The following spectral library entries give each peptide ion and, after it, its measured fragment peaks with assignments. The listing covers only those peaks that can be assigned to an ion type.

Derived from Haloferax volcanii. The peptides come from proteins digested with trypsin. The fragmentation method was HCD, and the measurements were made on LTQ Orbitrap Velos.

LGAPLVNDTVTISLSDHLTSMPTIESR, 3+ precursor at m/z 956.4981
110.071 297 Imm-H
143.118 75 a2
169.098 139 int(AP)
171.113 503 b2
173.128 111 int(TV-CO)
175.119 144 y1
183.149 981 int(PL-CO)
201.123 107 int(TV)
211.144 999 int(PL)
226.118 132 int(GAP)
242.150 161 b3
262.151 406 y2
282.182 101 int(APL)
284.162 109 int(TVT-H2O)
302.170 115 int(TVT)
310.214 312 int(PLV)
311.208 109 a4
313.115 140 int(NDT-H2O)
329.144 86 int(VND)
331.125 172 int(NDT)
339.203 230 b4
391.194 114 y3
424.292 164 a5
430.195 191 int(VNDT)
452.292 122 b5
539.281 196 int(PLVND)
702.379 811 y6
833.423 171 y7
837.413 119 y15++
920.451 343 y8
944.482 172 y17++
1021.499 978 y9
1134.583 440 y10
1271.641 472 y11
1386.673 175 y12
1473.703 528 y13
1586.777 225 y14
1673.815 483 y15
1786.912 108 y16
1887.932 155 y17
Confidence: very high, 99%

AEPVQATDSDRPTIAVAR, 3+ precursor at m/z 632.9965
101.071 197 Imm-Q
102.055 151 Imm-E
169.133 908 int(PV-CO)
173.092 446 a2
175.119 394 y1
197.128 271 int(PV)
201.086 201 b2
228.133 77 int(VQ)
229.129 109 y2-NH3
246.155 43 y2
298.139 38 b3
325.187 191 int(PVQ)
345.223 38 y3
416.260 40 y4
442.277 478 y8++
543.307 467 y10++
600.823 143 y11++
651.346 379 y12++
677.863 42 y13-H2O++
686.861 615 y13++
727.445 317 y7
741.884 201 y14-H2O++
742.380 532 y14-NH3++
750.892 999 y14++
800.425 635 y15++
839.946 38 y16-H2O++
840.433 45 y16-NH3++
848.952 640 y16++
1068.577 67 y10-NH3
1284.642 52 y12-NH3
Confidence: very high, 99%

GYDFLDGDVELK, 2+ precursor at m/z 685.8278
120.081 236 Imm-F
129.102 76 y1-H2O
130.086 77 y1-NH3
136.076 578 Imm-Y
147.113 144 y1
193.097 999 a2
221.092 257 b2
229.119 78 int(LD)
235.108 285 int(DF-CO)
260.196 152 y2
263.103 116 int(DF)
279.098 91 int(YD)
288.083 160 int(DGD)
336.119 343 b3
371.227 175 y3-H2O
387.151 98 int(DGDV)
389.237 97 y3
401.169 117 int(LDGD)
488.308 81 y4
660.350 83 y6
775.383 210 y7
888.474 118 y8
Confidence: very high, 99%

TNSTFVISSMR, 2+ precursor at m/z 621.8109
175.119 469 y1
188.103 179 a2
216.098 671 b2
285.118 244 b3-H2O
480.223 535 y4
593.310 999 y5
692.376 955 y6
839.441 909 y7
940.490 383 y8
1027.530 604 y9
Confidence: very high, 99%

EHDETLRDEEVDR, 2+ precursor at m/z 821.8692
102.055 25 a1
110.071 252 Imm-H
112.087 62 Imm-R-NH3
157.108 21 y1-H2O
158.092 76 y1-NH3
175.119 999 y1
239.114 127 a2
245.078 22 int(DE)
249.098 333 b2-H2O
253.093 92 int(HD)
267.109 399 b2
273.119 116 y2-NH3
290.146 58 y2
364.125 214 b3-H2O
372.185 25 y3-NH3
374.119 23 int(DEE)
382.136 186 b3
389.214 156 y3
483.184 30 a4
493.169 82 b4-H2O
511.178 70 b4
516.263 22 y8++
518.256 107 y4
557.780 26 y9-H2O++
566.784 118 y9++
594.214 83 b5-H2O
612.227 41 b5
618.756 36 b10-H2O++
622.295 64 y10-H2O++
627.767 24 b10++
629.288 78 y5-H2O
631.304 454 y10++
647.300 289 y5
680.306 28 y11-NH3++
688.819 111 y11++
725.318 26 b6
744.310 30 y6-H2O
745.299 48 y6-NH3
748.839 57 y12-NH3++
757.349 196 y12++
762.327 198 y6
812.863 341 prec-H2O++
881.418 29 b7
901.401 88 y7-NH3
979.406 28 b8-NH3
996.441 108 b8
1014.490 81 y8-NH3
1115.536 107 y9-NH3
1125.473 64 b9
1226.536 74 a10
1236.513 33 b10-H2O
1244.578 76 y10-NH3
1254.528 80 b10
1359.603 201 y11-NH3
1450.605 37 b12-H2O
1451.612 48 b12-H2O isotope
1468.618 258 b12
Confidence: very high, 99%